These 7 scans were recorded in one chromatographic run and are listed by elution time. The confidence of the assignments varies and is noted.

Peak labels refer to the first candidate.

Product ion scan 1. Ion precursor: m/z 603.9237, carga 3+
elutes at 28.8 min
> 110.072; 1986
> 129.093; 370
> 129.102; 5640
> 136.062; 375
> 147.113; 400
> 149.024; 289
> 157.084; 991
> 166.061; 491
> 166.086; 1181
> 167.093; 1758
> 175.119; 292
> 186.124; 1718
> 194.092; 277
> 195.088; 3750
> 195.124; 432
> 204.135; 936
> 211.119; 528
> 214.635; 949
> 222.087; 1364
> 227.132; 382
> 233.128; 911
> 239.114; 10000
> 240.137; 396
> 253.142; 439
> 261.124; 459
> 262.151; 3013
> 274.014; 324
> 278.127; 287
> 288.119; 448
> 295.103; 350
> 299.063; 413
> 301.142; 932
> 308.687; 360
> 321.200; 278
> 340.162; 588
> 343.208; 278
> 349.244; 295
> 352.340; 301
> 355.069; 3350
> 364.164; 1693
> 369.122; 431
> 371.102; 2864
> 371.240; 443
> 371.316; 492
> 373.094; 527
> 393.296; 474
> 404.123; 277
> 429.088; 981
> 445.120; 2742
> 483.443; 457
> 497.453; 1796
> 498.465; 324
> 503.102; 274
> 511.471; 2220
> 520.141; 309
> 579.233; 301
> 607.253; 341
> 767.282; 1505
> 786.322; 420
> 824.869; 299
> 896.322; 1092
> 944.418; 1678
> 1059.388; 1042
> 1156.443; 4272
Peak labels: no ion series assigned
Call: unknown

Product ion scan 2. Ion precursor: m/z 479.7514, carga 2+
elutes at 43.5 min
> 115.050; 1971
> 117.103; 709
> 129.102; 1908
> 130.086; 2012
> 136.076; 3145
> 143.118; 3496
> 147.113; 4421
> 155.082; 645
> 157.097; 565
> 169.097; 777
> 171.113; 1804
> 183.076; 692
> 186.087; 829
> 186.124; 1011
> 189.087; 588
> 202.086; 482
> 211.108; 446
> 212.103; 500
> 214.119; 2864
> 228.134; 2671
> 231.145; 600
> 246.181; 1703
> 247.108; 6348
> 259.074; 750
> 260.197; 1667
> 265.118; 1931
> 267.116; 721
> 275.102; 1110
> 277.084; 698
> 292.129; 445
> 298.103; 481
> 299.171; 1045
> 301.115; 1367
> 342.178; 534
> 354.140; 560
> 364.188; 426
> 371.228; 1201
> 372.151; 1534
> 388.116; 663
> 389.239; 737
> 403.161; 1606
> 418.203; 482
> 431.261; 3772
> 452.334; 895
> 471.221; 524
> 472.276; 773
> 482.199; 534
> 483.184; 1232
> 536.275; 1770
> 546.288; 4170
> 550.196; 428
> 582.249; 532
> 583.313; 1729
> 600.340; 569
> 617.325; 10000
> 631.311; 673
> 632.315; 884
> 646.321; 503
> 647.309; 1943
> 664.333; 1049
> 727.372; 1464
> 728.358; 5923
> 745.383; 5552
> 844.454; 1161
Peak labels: y1 = 147.113 | y2 = 246.181 | y4 = 431.261 | y5 = 546.288 | y6 = 617.325 | y7 = 745.383 | y8 = 844.454 | b1 = 115.050 | b2 = 214.119 | b3 = 342.178 | y1-H2O = 129.102 | y1-NH3 = 130.086 | y7-H2O = 727.372 | y7-NH3 = 728.358 | y7-H2O²⁺ = 364.188 | a2 = 186.124 | int. GQ = 186.087 | int. VQ = 228.134 | int. VQA = 299.171 | int. DGQ = 301.115 | int. QADG = 372.151
Call: (+43.01)-AVQADGQVK (prob. 0.99)
Elemental formula: C39H67N13O15 | Share of listed intensity explained: 54%

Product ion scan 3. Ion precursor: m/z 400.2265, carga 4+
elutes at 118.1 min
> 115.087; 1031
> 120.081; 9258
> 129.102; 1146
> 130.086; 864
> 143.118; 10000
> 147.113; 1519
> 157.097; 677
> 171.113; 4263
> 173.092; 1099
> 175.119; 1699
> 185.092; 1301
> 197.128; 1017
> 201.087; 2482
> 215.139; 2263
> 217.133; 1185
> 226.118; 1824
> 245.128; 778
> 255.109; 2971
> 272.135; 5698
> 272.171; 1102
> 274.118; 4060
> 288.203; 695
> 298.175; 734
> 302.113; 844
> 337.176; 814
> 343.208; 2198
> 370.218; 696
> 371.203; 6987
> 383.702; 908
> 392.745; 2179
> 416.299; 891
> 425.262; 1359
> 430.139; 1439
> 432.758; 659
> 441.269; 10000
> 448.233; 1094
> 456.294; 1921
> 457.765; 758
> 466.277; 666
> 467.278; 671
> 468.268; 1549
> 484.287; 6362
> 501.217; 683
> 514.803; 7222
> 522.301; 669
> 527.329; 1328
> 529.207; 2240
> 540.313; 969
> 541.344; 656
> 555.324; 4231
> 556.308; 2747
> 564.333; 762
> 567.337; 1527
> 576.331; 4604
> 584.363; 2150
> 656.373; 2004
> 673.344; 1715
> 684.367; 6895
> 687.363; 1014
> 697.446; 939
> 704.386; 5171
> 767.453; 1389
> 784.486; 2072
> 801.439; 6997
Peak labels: y1 = 147.113 | y3 = 416.299 | y4 = 576.331 | y5 = 704.386 | y6 = 801.439 | y7²⁺ = 457.765 | b2 = 272.135 | b3 = 371.203 | b4 = 484.287 | b5 = 555.324 | b6 = 684.367 | y1-H2O = 129.102 | y1-NH3 = 130.086 | y5-NH3 = 687.363 | b2-NH3 = 255.109 | b4-H2O = 466.277 | a3 = 343.208 | a4 = 456.294 | a5 = 527.329 | a6 = 656.373
Call: DRVLAELPQC(+57.02)LRK (prob. 0.99)
Elemental formula: C68H120N22O20S | Share of listed intensity explained: 41%

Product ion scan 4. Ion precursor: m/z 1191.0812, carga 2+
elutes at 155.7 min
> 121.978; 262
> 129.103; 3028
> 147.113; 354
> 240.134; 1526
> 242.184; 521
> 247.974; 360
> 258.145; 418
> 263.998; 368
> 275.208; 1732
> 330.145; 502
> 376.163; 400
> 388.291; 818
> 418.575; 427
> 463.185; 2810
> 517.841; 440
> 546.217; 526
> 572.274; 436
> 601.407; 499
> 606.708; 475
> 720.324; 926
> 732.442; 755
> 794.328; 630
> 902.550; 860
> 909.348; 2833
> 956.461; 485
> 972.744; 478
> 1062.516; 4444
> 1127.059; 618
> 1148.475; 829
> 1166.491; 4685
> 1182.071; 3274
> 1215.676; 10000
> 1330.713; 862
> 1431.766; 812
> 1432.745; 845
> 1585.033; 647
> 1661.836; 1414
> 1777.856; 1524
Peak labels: y1 = 147.113 | y2 = 275.208 | y3 = 388.291 | y5 = 601.407 | y6 = 732.442 | y8 = 902.550 | y11 = 1215.676 | y12 = 1330.713 | y13 = 1431.766 | y15 = 1661.836 | y19²⁺ = 1062.516 | b2 = 258.145 | b6 = 720.324 | b10 = 1166.491 | y1-H2O = 129.103 | b2-H2O = 240.134 | b10-H2O = 1148.475 | parent-H2O²⁺ = 1182.071 | int. PSYD = 463.185
Call: EKPSYDTETDPSEGLMNVLKK (prob. 0.99)
Elemental formula: C102H165N25O38S | Share of listed intensity explained: 76%

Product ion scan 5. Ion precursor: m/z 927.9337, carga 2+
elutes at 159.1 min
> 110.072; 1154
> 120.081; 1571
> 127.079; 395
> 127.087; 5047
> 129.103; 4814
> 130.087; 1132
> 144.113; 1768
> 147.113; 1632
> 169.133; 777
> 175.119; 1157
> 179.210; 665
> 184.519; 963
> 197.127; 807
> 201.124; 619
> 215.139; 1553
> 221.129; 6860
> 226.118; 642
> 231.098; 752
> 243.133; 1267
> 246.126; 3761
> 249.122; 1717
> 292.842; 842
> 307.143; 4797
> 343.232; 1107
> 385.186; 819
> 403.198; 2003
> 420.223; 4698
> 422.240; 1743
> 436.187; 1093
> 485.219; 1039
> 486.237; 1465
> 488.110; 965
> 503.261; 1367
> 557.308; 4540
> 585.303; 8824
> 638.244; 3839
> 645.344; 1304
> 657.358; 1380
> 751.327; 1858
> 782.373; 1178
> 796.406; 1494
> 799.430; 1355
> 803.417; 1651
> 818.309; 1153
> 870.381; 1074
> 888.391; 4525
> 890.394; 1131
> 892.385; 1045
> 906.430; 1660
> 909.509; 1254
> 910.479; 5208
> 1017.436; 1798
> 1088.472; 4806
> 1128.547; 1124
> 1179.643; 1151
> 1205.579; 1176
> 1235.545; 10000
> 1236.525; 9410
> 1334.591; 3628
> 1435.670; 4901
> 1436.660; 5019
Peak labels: y1 = 147.113 | y2 = 307.143 | y3 = 436.187 | y5 = 638.244 | y6 = 751.327 | y7 = 888.391 | y8 = 1017.436 | y9 = 1088.472 | y10 = 1235.545 | y11 = 1334.591 | y12 = 1435.670 | y13²⁺ = 782.373 | b3 = 420.223 | y1-H2O = 129.103 | y1-NH3 = 130.087 | y7-H2O = 870.381 | b3-NH3 = 403.198 | b4-H2O = 503.261 | H immonium = 110.072 | F immonium = 120.081
Call: (+43.01)-TFKTVFAEHISDEC(+57.02)K (prob. 0.90)
Elemental formula: C81H123N21O27S | Share of listed intensity explained: 42%

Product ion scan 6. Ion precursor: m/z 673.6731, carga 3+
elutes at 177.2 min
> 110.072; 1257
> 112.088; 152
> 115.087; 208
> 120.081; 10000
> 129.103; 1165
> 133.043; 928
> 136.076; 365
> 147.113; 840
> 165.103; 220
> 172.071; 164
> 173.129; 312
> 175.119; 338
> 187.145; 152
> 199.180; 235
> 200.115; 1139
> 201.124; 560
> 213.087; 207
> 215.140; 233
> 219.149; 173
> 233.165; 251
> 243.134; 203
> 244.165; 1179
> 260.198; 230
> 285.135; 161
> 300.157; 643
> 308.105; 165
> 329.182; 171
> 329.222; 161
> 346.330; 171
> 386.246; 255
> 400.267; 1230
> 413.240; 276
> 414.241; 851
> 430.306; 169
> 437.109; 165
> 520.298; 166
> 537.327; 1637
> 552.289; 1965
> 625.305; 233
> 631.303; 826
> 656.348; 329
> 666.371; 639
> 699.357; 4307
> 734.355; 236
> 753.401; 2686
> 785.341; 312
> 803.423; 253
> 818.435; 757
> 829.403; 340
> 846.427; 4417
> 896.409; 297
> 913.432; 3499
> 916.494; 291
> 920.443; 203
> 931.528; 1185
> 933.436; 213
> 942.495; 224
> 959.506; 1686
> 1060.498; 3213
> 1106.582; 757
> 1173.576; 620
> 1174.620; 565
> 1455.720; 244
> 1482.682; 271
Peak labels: y1 = 147.113 | y2 = 244.165 | y3 = 400.267 | y4 = 537.327 | y5 = 666.371 | y6 = 753.401 | y7 = 913.432 | y8 = 1060.498 | y9 = 1173.576 | y11²⁺ = 734.355 | b1 = 200.115 | b5 = 552.289 | b6 = 699.357 | b7 = 846.427 | b8 = 959.506 | b9 = 1106.582 | b12 = 1482.682 | y1-H2O = 129.103 | y4-NH3 = 520.298 | y7-NH3 = 896.409 | b7-NH3 = 829.403 | b8-NH3 = 942.495 | a7 = 818.435 | int. FC(+57.02) = 308.105 | H immonium = 110.072 | R-NH3 immonium = 112.088 | F immonium = 120.081 | C(cam) immonium = 133.043
Call: (+43.01)-RPPSAFFLFC(+57.02)SEHRPK (prob. 0.99)
Elemental formula: C92H135N27O23S | Share of listed intensity explained: 80%

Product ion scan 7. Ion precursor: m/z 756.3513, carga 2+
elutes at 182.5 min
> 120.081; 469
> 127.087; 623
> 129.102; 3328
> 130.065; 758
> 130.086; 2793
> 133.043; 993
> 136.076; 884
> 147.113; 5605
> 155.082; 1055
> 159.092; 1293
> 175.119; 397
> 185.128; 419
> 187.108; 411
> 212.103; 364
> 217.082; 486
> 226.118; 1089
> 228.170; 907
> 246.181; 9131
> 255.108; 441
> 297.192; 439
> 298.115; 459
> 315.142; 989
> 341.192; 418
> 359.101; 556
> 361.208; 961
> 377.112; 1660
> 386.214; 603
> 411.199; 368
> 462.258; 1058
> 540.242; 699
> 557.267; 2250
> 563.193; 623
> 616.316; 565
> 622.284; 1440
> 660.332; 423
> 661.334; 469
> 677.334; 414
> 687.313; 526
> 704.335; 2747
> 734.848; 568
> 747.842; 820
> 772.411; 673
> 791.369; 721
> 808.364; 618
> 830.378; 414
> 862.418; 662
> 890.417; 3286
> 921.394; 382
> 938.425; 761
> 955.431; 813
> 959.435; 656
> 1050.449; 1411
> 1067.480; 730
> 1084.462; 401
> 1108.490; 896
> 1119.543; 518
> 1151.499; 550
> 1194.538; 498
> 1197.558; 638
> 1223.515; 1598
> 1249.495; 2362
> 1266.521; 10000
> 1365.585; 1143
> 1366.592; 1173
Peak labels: y1 = 147.113 | y2 = 246.181 | y3 = 361.208 | y4 = 462.258 | y5 = 622.284 | y6 = 808.364 | y7 = 955.431 | y9 = 1197.558 | y10²⁺ = 677.334 | b2 = 315.142 | b4 = 557.267 | b5 = 704.335 | b6 = 890.417 | b7 = 1050.449 | b8 = 1151.499 | b9 = 1266.521 | b10 = 1365.585 | y1-H2O = 129.102 | y1-NH3 = 130.086 | y2-H2O = 228.170 | b2-NH3 = 298.115 | b3-NH3 = 411.199 | b4-NH3 = 540.242 | b5-NH3 = 687.313 | b9-NH3 = 1249.495 | a6 = 862.418 | parent-NH3²⁺ = 747.842 | int. TD = 217.082 | int. C(+57.02)TD-H2O = 359.101 | int. C(+57.02)TD = 377.112 | int. WC(+57.02)TD = 563.193 | F immonium = 120.081 | C(cam) immonium = 133.043 | W immonium = 159.092 | b10 isotope = 1366.592
Call: (+43.01)-DRLEFWC(+57.02)TDVK (prob. 0.99)
Elemental formula: C66H98N18O21S | Share of listed intensity explained: 78%

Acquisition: The material is from Homo sapiens. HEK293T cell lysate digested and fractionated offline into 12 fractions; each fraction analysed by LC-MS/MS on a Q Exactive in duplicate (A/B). The digesting enzyme was trypsin. Fragmentation: HCD.